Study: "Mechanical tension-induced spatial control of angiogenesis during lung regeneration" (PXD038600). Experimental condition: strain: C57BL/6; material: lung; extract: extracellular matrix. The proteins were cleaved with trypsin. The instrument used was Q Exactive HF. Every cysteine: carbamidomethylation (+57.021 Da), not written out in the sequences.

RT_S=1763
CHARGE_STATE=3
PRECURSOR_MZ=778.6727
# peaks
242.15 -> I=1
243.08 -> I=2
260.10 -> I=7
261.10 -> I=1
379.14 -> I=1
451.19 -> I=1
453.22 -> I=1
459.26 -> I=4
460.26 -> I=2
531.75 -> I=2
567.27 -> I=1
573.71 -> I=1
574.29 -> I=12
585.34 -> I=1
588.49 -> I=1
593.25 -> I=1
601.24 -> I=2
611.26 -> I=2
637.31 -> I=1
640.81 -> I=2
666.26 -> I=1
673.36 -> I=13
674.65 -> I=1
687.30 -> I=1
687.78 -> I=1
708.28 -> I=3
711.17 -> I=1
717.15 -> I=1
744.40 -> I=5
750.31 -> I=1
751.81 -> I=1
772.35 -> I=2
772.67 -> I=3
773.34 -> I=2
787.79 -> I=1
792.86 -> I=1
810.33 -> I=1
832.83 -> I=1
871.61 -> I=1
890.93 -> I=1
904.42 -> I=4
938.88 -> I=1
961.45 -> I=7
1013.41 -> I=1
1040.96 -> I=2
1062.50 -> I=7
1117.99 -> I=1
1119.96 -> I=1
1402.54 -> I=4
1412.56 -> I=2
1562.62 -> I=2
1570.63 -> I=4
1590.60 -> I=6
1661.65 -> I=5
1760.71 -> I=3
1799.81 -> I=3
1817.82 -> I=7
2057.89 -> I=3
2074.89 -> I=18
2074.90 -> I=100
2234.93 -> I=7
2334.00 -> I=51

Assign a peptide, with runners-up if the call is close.
VCPCPHTN(+0.98)SFATGCAVDGGAVR - 90%

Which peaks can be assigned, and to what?
| m/z | ion |
|---|---|
| 451.19 | PHTN(+0.98) internal |
| 459.26 | y5 |
| 531.75 | y11^2+ |
| 567.27 | y12^2+ |
| 574.29 | y6 |
| 593.25 | PCPHT internal |
| 601.24 | b10^2+ |
| 640.81 | y13^2+ |
| 673.36 | y7 |
| 708.28 | PCPHTN(+0.98) internal |
| 744.40 | y8 |
| 772.67 | precursor-H2O^3+ |
| 904.42 | y9 |
| 961.45 | y10 |
| 1062.50 | y11 |
| 1412.56 | b13-H2O |
| 1562.62 | a14 |
| 1590.60 | b14 |
| 1661.65 | b15 |
| 1760.71 | b16 |
| 1799.81 | y18-H2O |
| 1817.82 | y18 |
| 2057.89 | y20-NH3 |
| 2074.90 | y20 |
| 2234.93 | y21 |
| 2334.00 | precursor |